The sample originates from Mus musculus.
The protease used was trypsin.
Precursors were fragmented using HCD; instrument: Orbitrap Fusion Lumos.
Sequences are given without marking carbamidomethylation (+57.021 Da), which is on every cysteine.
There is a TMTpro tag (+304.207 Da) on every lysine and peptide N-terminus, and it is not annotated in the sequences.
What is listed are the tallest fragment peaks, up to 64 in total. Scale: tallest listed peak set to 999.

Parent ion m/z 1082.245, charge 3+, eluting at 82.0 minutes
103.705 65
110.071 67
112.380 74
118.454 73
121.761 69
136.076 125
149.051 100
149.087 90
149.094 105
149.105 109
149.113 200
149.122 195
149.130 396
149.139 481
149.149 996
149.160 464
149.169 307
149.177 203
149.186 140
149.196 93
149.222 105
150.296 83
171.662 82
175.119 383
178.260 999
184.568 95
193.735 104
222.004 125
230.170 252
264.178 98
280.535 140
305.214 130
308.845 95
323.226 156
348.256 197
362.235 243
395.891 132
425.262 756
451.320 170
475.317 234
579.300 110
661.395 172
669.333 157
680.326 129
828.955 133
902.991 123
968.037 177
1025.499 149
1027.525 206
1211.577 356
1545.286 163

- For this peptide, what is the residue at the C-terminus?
  Arginine, R.

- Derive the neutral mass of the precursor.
  (m/z − 1.00728) × 3 = 3243.713 Da.

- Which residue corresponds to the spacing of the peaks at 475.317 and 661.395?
  It works out to 186.078, which fits tryptophan (W) (residue mass 186.079).

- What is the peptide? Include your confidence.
  GIWHNDNKTFLVWINEEDHLR (confidence 99%)

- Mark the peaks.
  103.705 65 unassigned
110.071 67 H immonium
112.380 74 unassigned
118.454 73 unassigned
121.761 69 unassigned
136.076 125 unassigned
149.051 100 unassigned
149.087 90 unassigned
149.094 105 unassigned
149.105 109 unassigned
149.113 200 unassigned
149.122 195 unassigned
149.130 396 unassigned
149.139 481 unassigned
149.149 996 unassigned
149.160 464 unassigned
149.169 307 unassigned
149.177 203 unassigned
149.186 140 unassigned
149.196 93 unassigned
149.222 105 unassigned
150.296 83 unassigned
171.662 82 unassigned
175.119 383 y1
178.260 999 unassigned
184.568 95 unassigned
193.735 104 unassigned
222.004 125 unassigned
230.170 252 unassigned
264.178 98 unassigned
280.535 140 unassigned
305.214 130 intact tag
308.845 95 unassigned
323.226 156 unassigned
348.256 197 unassigned
362.235 243 b1
395.891 132 unassigned
425.262 756 y3
451.320 170 unassigned
475.317 234 b2
579.300 110 unassigned
661.395 172 b3
669.333 157 y5
680.326 129 unassigned
828.955 133 b9-H2O++
902.991 123 b10-NH3++
968.037 177 b11++
1025.499 149 y8
1027.525 206 b6
1211.577 356 y9
1545.286 163 unassigned

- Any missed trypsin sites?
  Cleavage did not occur after K8; the total is 1.